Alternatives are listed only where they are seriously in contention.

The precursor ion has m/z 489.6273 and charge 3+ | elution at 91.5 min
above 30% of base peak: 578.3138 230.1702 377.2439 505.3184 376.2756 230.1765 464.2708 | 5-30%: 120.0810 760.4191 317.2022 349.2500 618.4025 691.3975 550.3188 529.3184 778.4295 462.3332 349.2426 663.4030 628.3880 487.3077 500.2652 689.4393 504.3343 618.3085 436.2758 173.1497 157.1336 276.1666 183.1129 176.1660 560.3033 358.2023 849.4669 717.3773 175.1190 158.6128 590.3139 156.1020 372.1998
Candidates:
  (tmt)-SFNLSALEK(tmt), probability 0.99
Mods: a TMT 6/10/11-plex tag on the N-terminus and a TMT 6/10/11-plex tag on K9
Formula: C61[13C]8H113N13[15N]2O19
Error: +3.7 ppm
Source protein: Acylamino-acid-releasing enzyme (APEH, P13798)
Protein positions: 132-140
Protein's organism: Homo sapiens
Neutral mass: 1465.860 Da
Order not fixed by the main ion series: none
What each peak is: 376.2756: y1, 505.3184: y2, 618.4025: y3, 689.4393: y4, 317.2022: b1, 464.2708: b2, 578.3138: b3, 691.3975: b4, 778.4295: b5, 849.4669: b6, 487.3077: y2-H2O, 560.3033: b3-H2O, 760.4191: b5-H2O, 436.2758: a2, 550.3188: a3, 663.4030: a4, 120.0810: Imm-F, 230.1702: intact tag

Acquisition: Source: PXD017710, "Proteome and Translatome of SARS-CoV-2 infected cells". Sample origin: Homo sapiens. Protease: trypsin. The measurements used Q Exactive HF as the mass spectrometer and HCD for fragmentation.